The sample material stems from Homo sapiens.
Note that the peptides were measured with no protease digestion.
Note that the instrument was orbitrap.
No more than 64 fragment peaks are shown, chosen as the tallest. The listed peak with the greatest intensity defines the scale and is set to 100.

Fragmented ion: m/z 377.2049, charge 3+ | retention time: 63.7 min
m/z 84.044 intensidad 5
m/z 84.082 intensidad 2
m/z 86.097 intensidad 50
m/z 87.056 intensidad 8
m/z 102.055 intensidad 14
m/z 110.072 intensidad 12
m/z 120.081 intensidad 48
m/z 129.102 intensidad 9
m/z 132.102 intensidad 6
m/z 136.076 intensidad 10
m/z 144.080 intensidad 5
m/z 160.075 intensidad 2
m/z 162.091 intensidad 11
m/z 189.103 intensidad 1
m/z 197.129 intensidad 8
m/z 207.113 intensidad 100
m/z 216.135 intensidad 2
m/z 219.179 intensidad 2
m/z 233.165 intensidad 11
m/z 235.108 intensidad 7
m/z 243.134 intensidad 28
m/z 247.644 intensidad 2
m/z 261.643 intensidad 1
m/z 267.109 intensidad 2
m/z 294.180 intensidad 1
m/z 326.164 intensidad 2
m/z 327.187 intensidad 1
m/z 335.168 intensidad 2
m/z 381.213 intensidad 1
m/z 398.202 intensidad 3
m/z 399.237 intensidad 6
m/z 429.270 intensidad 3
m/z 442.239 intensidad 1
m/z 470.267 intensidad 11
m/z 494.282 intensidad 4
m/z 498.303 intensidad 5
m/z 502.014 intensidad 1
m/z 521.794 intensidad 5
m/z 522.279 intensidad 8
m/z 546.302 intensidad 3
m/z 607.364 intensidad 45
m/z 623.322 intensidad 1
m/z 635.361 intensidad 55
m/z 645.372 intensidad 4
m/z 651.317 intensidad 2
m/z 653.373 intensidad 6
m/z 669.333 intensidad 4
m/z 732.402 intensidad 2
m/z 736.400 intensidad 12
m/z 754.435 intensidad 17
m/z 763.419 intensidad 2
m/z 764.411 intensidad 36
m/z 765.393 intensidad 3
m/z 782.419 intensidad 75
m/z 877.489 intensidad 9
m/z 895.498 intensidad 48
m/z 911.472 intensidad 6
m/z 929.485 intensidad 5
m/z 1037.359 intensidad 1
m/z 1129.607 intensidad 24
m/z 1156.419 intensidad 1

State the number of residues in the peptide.
9 residues.

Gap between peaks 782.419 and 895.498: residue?
The peaks are 113.079 apart, matching leucine or isoleucine (L/I) with residue mass 113.084.

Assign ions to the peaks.
y1 (132.102) | y3 (398.202) | y5 (653.373) | y5^2 (327.187) | y6 (782.419) | y7 (895.498) | y8^2 (521.794) | b2 (235.108) | b6 (732.402) | y2-18 (243.134) | y5-18 (635.361) | y6-18 (764.411) | y6-17 (765.393) | y7-18 (877.489) | a2 (207.113) | int. HE (267.109) | int. IER (399.237) | int. IERV (498.303) | int. ERVH (522.279) | int. FIER (546.302) | imm E-18 (84.044) | imm L/I (86.097) | imm E (102.055) | imm H (110.072) | imm F (120.081)

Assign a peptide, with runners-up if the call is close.
SFIERVHEL
How sure: 99%
Alternative assignments: none

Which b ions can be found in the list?
b2 and b6.